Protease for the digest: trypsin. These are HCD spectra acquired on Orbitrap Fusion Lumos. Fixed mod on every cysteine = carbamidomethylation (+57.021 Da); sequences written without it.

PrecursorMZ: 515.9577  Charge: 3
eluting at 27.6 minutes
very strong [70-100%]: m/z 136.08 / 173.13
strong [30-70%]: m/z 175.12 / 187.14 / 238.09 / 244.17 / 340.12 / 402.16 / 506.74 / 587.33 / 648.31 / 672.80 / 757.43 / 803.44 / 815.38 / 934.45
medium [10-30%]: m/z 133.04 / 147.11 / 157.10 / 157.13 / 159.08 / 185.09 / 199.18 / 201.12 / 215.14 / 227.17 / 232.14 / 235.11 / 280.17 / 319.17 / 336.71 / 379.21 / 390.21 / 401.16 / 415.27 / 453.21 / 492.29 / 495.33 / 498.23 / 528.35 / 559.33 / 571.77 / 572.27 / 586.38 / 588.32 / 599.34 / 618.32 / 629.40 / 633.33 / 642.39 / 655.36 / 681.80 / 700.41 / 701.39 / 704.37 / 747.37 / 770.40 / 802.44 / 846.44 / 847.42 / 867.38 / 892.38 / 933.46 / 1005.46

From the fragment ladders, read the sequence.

Precursor: m/z 515.9577; charge: 3+; neutral mass: 1544.851 Da.

y ladder from the C-terminus, baseline water + proton = 19.018:
y1 147.11: +128.09 = K
y2 244.17: +97.06 = P
y3 415.27: +171.10 = K(+43.01)
y4 528.35: +113.08 = L/I
y5 629.40: +101.05 = T
y7 846.44: +217.04 = tentatively C(+57.02) + G, order unknown
Intact peptide (MH+) less the final y ion: 699.42 = unidentified residues

Reading from the N-terminal end, the b series starts at a proton (1.007):
b(n) 587.33: +586.32 = unidentified residues
b(n) 700.41: +113.08 = L/I
b(n) 757.43: +57.02 = G

Between the cleavages of b 757.43 and y 629.40, by the precursor mass: 160.04 = C(+57.02)

Together the steps give [586.32 Da]LGCTLK[+43.0058]PK, with each open stretch written as its mass. L stands for leucine or isoleucine, which have the same mass.

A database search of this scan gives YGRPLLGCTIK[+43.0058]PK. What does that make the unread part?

- YGRPL: calculated 586.323, observed 586.32
Peptide mass: 1544.850 Da (calculated).

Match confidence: probable, 90%
Annotated peaks: y1 147.11, y2 244.17, y3 415.27, y4 528.35, y5 629.40, y7 846.44, b5 587.33, b6 700.41, b7 757.43, Imm-C(cam) 133.04, Imm-Y 136.08